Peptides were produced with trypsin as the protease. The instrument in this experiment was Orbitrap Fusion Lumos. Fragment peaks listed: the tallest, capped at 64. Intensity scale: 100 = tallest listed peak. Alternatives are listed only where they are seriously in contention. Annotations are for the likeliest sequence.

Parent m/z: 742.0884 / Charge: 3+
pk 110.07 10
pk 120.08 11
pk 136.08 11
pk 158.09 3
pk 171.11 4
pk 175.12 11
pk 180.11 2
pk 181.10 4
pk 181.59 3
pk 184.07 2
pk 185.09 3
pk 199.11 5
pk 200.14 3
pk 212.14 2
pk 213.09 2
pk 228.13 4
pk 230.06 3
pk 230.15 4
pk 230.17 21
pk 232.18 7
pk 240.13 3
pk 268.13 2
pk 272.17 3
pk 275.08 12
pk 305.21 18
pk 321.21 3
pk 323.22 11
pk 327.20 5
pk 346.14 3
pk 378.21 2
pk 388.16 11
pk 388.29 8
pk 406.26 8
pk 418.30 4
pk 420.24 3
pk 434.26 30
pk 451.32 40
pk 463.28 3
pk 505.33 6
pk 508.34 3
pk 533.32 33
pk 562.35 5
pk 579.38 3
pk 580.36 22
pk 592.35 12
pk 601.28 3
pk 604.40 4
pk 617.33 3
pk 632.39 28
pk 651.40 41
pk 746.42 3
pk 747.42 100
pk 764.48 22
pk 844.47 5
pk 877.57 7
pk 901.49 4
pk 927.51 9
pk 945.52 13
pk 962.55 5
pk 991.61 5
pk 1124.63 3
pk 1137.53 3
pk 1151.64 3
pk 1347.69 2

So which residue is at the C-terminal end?
Lysine, symbol K.

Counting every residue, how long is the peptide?
Length: 14 residues.

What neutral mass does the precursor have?
(m/z − 1.00728) × 3 = 2223.243 Da.

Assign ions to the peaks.
451.32 y1 +K[+304.2071]; 580.36 y2 +E; 651.40 y3 +A; 764.48 y4 +L; 877.57 y5 +L; 991.61 y6 +N; 1151.64 y7 +C[+57.0215]; 617.33 b8²⁺; 1347.69 b9 +N; 562.35 y2-H2O; 388.16 int. C[+57.0215]NL; 305.21 tag ion

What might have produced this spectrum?
- EVVDPTK[+304.2071]C[+57.0215]NLLAEK[+304.2071] | 0.99

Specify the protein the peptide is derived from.
Alpha-2-HS-glycoprotein (AHSG, P12763, Bos taurus), residues 212 to 225.